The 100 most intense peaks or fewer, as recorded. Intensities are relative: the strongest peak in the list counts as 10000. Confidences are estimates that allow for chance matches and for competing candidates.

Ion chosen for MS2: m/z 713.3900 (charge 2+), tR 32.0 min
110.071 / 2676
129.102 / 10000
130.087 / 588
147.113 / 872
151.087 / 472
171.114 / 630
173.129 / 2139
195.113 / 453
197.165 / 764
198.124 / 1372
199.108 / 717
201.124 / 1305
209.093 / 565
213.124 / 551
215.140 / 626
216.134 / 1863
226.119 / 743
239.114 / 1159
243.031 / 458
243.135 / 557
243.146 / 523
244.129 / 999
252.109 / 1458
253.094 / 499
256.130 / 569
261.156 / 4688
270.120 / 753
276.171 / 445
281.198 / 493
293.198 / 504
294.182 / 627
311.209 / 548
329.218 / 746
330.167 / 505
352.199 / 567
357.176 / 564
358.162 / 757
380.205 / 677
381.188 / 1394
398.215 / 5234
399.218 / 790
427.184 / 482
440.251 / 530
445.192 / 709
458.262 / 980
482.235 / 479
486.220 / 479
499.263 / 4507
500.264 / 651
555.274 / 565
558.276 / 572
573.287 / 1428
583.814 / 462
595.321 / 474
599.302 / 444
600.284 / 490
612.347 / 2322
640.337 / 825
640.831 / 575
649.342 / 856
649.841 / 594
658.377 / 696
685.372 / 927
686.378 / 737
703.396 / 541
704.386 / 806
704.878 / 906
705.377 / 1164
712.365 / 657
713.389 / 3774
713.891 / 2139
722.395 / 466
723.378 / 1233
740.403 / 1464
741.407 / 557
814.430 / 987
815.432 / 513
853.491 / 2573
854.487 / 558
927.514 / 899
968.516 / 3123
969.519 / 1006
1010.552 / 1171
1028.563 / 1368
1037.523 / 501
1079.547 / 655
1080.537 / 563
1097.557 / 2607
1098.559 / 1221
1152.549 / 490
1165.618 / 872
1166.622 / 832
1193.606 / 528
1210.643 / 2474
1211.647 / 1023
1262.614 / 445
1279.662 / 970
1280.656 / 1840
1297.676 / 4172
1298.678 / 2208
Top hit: KSLEDLQLTHNK (0.99)
PTMs: none
Chemical formula: C61H104N18O21
Calculated mass: 1424.7623 Da
Mass error: +2.2 ppm
Share of listed intensity explained: 87%
Backbone bonds with an ion: 11 of 11
Source protein: Lumican (LUM, P51884)
Order not shown by the fragments: none
Labelled peaks: 110.071: immonium H; 129.102: y1-H2O+; 130.087: y1-NH3+; 147.113: y1+; 173.129: int. SL-CO; 198.124: b2-H2O+; 199.108: b2-NH3+; 201.124: int. SL; 215.140: int. LT; 216.134: b2+; 239.114: int. TH; 243.135: int. LE; 243.146: y2-H2O+; 244.129: y2-NH3+; 252.109: int. HN; 261.156: y2+; 311.209: b3-H2O+; 329.218: b3+; 330.167: int. SLE; 352.199: int. LTH; 357.176: int. DLQ; 358.162: int. LED; 380.205: y3-H2O+; 381.188: y3-NH3+; 398.215: y3+; 399.218: y3+ isotope; 440.251: b4-H2O+; 445.192: int. SLED; 458.262: b4+; 482.235: y4-NH3+; 486.220: int. EDLQ; 499.263: y4+; 500.264: y4+ isotope; 555.274: b5-H2O+; 573.287: b5+; 595.321: y5-NH3+; 612.347: y5+; 640.337: b11++; 640.831: y11-NH3++; 649.342: y11++; 649.841: y11++ isotope; 704.386: precursor-H2O++; 704.878: precursor-NH3++; 705.377: precursor-NH3++ isotope; 713.389: precursor++; 713.891: precursor++ isotope; 722.395: y6-H2O+; 723.378: y6-NH3+; 740.403: y6+; 741.407: y6+ isotope; 814.430: b7+; 815.432: b7+ isotope; 853.491: y7+; 854.487: y7+ isotope; 927.514: b8+; 968.516: y8+; 969.519: y8+ isotope; 1010.552: b9-H2O+; 1028.563: b9+; 1079.547: y9-H2O+; 1080.537: y9-NH3+; 1097.557: y9+; 1098.559: y9+ isotope; 1165.618: b10+; 1166.622: b10+ isotope; 1193.606: y10-NH3+; 1210.643: y10+; 1211.647: y10+ isotope; 1279.662: b11+; 1280.656: y11-NH3+; 1297.676: y11+; 1298.678: y11+ isotope

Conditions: The sample under study is from Homo sapiens. Sample details: clinical group: histologically normal; time: adult; material: urinary bladder; extract: basic reversed-phase peptide fractionation; method: basic reversed-phase fractionation, LTQ Orbitrap Elite; fraction: 06. The spectra were recorded with HCD fragmentation.